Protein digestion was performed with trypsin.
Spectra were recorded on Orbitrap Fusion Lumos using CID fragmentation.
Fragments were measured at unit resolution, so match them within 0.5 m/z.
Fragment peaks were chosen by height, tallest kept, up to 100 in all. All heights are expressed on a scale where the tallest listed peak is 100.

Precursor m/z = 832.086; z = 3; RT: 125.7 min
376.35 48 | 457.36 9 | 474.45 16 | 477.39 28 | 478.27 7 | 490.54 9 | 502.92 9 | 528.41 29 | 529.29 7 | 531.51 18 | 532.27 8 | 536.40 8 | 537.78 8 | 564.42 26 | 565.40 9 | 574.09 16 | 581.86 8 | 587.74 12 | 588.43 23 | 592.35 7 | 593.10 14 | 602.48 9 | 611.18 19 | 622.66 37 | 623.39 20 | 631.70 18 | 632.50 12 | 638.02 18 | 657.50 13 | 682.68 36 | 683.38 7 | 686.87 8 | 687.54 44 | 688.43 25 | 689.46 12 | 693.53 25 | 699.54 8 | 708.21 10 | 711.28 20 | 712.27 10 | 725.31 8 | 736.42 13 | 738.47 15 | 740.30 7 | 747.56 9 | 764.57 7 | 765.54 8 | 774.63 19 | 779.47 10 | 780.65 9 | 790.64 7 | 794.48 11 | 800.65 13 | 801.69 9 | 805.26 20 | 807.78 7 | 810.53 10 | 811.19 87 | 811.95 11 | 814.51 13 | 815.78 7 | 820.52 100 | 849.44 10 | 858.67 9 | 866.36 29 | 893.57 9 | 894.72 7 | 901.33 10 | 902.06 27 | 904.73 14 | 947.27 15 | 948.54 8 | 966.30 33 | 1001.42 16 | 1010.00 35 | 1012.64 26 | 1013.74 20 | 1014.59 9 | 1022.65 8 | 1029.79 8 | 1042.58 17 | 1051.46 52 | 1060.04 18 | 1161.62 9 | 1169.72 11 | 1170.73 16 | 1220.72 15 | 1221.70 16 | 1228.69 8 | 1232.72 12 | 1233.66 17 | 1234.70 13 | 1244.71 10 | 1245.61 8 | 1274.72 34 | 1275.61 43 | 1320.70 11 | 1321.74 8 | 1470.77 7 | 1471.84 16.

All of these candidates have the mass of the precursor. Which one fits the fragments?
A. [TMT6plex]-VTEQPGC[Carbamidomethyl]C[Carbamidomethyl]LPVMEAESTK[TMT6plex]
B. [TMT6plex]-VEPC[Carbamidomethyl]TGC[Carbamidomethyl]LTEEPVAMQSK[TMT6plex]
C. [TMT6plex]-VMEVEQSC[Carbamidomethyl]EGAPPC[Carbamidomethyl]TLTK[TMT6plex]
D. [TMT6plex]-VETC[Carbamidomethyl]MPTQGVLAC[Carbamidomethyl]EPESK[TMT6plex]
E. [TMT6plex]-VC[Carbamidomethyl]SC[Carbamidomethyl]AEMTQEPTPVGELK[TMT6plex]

Candidate A, [TMT6plex]-VTEQPGC[Carbamidomethyl]C[Carbamidomethyl]LPVMEAESTK[TMT6plex]. b and y ions matched: 15 for A, 2 for B, 7 for C, 8 for D and 5 for E.

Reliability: 99%
Fragment assignments: 376.35 -> y1, 477.39 -> y2, 478.27 -> y2 13C, 531.51 -> a3, 564.42 -> y3, 565.40 -> y3 13C, 611.18 -> y9(2+), 638.02 -> b9(2+), 687.54 -> b4, 688.43 -> b4 13C, 693.53 -> y4, 764.57 -> y5, 893.57 -> y6, 904.73 -> y14(2+), 966.30 -> b15(2+), 1060.04 -> b17(2+), 1161.62 -> b8, 1220.72 -> y9, 1274.72 -> b9, 1470.77 -> b11